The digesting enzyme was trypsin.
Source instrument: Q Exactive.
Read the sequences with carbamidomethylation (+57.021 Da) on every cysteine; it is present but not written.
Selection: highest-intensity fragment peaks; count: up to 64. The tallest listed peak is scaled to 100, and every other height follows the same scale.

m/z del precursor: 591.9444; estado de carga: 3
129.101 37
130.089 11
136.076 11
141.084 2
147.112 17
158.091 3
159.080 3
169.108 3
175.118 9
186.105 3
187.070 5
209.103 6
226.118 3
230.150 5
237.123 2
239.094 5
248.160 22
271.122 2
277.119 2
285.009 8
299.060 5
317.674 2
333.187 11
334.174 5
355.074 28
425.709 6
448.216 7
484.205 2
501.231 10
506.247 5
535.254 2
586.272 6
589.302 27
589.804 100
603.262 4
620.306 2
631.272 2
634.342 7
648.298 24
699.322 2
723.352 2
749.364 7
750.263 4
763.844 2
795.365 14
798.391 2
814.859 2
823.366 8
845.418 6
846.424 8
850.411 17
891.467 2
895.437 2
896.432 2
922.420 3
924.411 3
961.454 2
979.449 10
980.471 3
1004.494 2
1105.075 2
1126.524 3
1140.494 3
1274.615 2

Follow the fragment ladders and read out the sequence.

The precursor m/z of 591.9444 at charge 3+ translates to a neutral mass of 1772.811 Da.

Reading from the C-terminal end, the y series starts at water plus a proton (19.018):
y1 147.112: +128.094 = K
y2 248.160: +101.048 = T
y4 506.247: +258.087 = a gap consistent with E + E
y5 634.342: +128.095 = K
y6 749.364: +115.022 = D
y7 850.411: +101.047 = T
y8 979.449: +129.038 = E
y9 1126.524: +147.075 = F
From the last y ion up to MH+: 647.29 = an unresolved gap

Start at 1.007 (a proton) and follow the b series from the N-terminus:
b? 501.231: +500.224 = an unresolved gap
b? 648.298: +147.067 = F
b? 795.365: +147.067 = F
b? 924.411: +129.046 = E
b? 1140.494: +216.083 = a mass that would fit D + T, or E + S

The steps fix <500.224>FFETDK<258.087>TK, where a mass stands for residues that they leave open.

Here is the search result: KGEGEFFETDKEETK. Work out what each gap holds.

500.224 Da is KGEGE, whose residues add up to 500.223.
258.087 Da is EE, whose residues add up to 258.085.
The whole peptide comes to 1772.810 Da, against 1772.811 measured.

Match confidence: very high
Fragment assignments:
| m/z | ion |
|---|---|
| 147.112 | y1 |
| 248.160 | y2 |
| 506.247 | y4 |
| 634.342 | y5 |
| 317.674 | y5^2 |
| 749.364 | y6 |
| 850.411 | y7 |
| 425.709 | y7^2 |
| 979.449 | y8 |
| 1126.524 | y9 |
| 823.366 | y14^2 |
| 501.231 | b5 |
| 648.298 | b6 |
| 795.365 | b7 |
| 924.411 | b8 |
| 1140.494 | b10 |
| 699.322 | b12^2 |
| 763.844 | b13^2 |
| 129.101 | y1-H2O |
| 230.150 | y2-H2O |
| 961.454 | y8-H2O |
| 814.859 | y14-NH3^2 |
| 484.205 | b5-NH3 |
| 631.272 | b6-NH3 |
| 620.306 | a6 |
| 586.272 | precursor-NH3^3 |